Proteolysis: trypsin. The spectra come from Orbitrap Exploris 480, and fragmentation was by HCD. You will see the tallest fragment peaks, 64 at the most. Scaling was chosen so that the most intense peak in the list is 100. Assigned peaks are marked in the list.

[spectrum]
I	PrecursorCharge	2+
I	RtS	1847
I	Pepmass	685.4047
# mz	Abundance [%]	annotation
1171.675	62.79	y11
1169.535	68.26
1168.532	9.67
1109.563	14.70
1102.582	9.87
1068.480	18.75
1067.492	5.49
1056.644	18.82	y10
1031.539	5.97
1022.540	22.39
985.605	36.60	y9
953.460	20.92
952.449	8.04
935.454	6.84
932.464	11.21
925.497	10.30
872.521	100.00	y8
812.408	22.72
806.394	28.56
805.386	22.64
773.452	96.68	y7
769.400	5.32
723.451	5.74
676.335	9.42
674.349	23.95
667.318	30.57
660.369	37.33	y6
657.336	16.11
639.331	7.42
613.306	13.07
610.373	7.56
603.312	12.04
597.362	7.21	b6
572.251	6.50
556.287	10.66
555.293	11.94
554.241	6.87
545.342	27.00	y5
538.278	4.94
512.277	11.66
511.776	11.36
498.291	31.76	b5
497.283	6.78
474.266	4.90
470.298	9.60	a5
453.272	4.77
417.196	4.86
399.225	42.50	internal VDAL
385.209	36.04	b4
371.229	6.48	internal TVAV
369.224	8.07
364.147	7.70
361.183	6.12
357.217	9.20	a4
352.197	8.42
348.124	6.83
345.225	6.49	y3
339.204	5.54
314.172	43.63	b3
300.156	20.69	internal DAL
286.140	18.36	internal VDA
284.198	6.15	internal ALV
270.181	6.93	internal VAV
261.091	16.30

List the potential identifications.
1. VVDALVIDTVAVR (0.99)
Probable second peptide in the scan: TVTDFMAELDAR (2+, m/z 684.83): 361.183 [y3], 417.196 [b4], 474.266 [y4], 603.312 [y5], 674.349 [y6], 805.386 [y7], 1067.492 [y9], 1168.532 [y10]